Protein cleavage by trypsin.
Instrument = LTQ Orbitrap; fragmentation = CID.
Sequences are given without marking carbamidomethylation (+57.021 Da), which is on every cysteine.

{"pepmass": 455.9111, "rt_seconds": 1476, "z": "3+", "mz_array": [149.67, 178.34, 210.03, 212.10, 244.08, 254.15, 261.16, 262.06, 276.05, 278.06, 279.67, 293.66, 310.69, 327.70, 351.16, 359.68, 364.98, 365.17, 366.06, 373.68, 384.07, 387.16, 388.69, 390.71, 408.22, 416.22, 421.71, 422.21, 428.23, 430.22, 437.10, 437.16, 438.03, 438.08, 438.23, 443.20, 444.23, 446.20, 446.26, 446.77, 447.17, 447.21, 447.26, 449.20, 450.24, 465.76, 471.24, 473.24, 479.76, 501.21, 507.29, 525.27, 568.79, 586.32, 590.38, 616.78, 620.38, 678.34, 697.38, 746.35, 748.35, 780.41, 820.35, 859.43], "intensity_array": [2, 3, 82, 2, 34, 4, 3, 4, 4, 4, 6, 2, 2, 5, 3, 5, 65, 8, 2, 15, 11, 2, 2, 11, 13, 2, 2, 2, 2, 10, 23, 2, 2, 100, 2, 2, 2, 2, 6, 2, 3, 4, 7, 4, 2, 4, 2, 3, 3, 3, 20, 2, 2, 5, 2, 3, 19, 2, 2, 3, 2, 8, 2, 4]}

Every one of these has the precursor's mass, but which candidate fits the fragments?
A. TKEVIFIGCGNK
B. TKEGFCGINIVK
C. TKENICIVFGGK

Select C (TKENICIVFGGK). The b and y ions that match come to 2 for A, 2 for B and 17 for C.

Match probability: 99%
Fragment ions: y5^2 (254.15), y3 (261.16), b5^2 (293.66), y6^2 (310.69), b6-NH3^2 (365.17), b6^2 (373.68), y7^2 (390.71), y4 (408.22), b7-NH3^2 (421.71), b7-NH3^2 13C (422.21), b7^2 (430.22), prec-NH3^3 (450.24), b8-NH3^2 (471.24), b4 (473.24), b8^2 (479.76), y5 (507.29), y10^2 (568.79), b5 (586.32), y6 (620.38), b6 (746.35), y7 (780.41), b7 (859.43)